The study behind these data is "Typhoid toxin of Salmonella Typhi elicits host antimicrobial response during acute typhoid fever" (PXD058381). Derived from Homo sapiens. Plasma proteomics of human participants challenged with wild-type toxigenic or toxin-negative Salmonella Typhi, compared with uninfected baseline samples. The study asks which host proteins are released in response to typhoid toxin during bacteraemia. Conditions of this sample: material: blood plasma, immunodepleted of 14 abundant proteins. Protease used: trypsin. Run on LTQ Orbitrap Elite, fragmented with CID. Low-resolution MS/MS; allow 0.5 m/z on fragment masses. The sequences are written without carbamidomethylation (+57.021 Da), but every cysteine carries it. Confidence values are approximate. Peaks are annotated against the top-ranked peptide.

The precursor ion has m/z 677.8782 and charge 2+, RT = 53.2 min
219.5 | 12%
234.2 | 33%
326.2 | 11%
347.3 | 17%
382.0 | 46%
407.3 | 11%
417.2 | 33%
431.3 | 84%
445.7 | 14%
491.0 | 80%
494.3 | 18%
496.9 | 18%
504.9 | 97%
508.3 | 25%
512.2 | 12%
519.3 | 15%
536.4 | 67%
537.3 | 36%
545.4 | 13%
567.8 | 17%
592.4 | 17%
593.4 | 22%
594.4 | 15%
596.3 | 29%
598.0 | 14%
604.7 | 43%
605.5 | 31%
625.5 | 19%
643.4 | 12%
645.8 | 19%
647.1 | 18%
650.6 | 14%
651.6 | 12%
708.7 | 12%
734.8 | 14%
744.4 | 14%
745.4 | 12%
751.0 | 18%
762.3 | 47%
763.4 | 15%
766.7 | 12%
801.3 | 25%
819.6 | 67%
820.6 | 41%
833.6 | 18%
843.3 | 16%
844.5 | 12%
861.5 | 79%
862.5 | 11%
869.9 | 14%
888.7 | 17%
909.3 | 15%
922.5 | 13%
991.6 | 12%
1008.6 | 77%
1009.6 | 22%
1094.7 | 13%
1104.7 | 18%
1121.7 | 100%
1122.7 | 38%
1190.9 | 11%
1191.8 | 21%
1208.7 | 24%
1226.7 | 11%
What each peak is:
y2	234.2
y3	347.3
y4	494.3
y5	593.4
y7	819.6
b4	536.4
b6	762.3
b6^2	382.0
b7	861.5
b7^2	431.3
b8	1008.6
b8^2	504.9
b9	1121.7
b10	1208.7
b4-17	519.3
b6-18	744.4
b8-17	991.6
b9-17	1104.7
a4	508.3
b6+i	763.4
y7+i	820.6
b7+i	862.5
b8+i	1009.6
b9+i	1122.7
Putative peptide: (+27.99)-RTHLPEVFLSK [more likely than not]; RT(+27.99)HLPEVFLSK [less likely]
The peaks do not settle the modification site.
Precursor neutral mass: 1353.742 Da